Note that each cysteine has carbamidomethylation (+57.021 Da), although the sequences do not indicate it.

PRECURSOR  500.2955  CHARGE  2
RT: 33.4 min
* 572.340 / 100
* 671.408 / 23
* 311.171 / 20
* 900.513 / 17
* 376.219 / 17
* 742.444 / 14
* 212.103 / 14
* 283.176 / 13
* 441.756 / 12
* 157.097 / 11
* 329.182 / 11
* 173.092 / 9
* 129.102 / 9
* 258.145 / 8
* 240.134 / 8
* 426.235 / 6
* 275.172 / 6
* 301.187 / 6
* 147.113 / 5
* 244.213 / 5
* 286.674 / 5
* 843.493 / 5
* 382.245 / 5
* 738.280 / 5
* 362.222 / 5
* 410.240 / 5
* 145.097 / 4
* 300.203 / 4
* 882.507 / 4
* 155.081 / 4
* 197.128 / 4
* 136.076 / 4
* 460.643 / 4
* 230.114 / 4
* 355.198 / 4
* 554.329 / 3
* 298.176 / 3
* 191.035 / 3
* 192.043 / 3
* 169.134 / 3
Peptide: VGTAVPVTGAK, 99%
Formula: C44H78N12O14 | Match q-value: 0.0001 | Neutral mass: 998.576 Da | Stretches of unproven order: P6-V7, G9-A10
Labelled peaks:
* 572.340 / 100 [y(6)]
* 671.408 / 23 [y(7)]
* 311.171 / 20 [b(4)-H2O]
* 900.513 / 17 [y(10)]
* 376.219 / 17 [y(4)]
* 742.444 / 14 [y(8)]
* 212.103 / 14 [GTA-H2O internal]
* 283.176 / 13 [n/a]
* 441.756 / 12 [y(10)-H2O²⁺]
* 157.097 / 11 [b(2)]
* 329.182 / 11 [b(4)]
* 173.092 / 9 [TA internal]
* 129.102 / 9 [a(2)]
* 258.145 / 8 [b(3)]
* 240.134 / 8 [b(3)-H2O]
* 426.235 / 6 [PVTGA internal]
* 275.172 / 6 [y(3)]
* 301.187 / 6 [a(4)]
* 147.113 / 5 [y(1)]
* 244.213 / 5 [n/a]
* 286.674 / 5 [y(6)²⁺]
* 843.493 / 5 [y(9)]
* 382.245 / 5 [n/a]
* 738.280 / 5 [n/a]
* 362.222 / 5 [n/a]
* 410.240 / 5 [b(5)-H2O]
* 145.097 / 4 [TA-CO internal]
* 300.203 / 4 [n/a]
* 882.507 / 4 [y(10)-H2O]
* 155.081 / 4 [TA-H2O internal]
* 197.128 / 4 [VP internal]
* 136.076 / 4 [n/a]
* 460.643 / 4 [n/a]
* 230.114 / 4 [GTA internal]
* 355.198 / 4 [PVTG internal]
* 554.329 / 3 [y(6)-H2O]
* 298.176 / 3 [PVT internal]
* 191.035 / 3 [n/a]
* 192.043 / 3 [n/a]
* 169.134 / 3 [VP-CO internal]

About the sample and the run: Material from Entamoeba histolytica HM-1:IMSS was analysed. Conditions of this sample: strain: HM-1:IMSS; material: trophozoites; genotype: empty vector (pEhEx-HA mock); treatment: DSP crosslinking; medium: BIS medium; extract: anti-HA co-immunoprecipitation eluate. The proteins underwent trypsin digestion. Acquired on Orbitrap Fusion Lumos.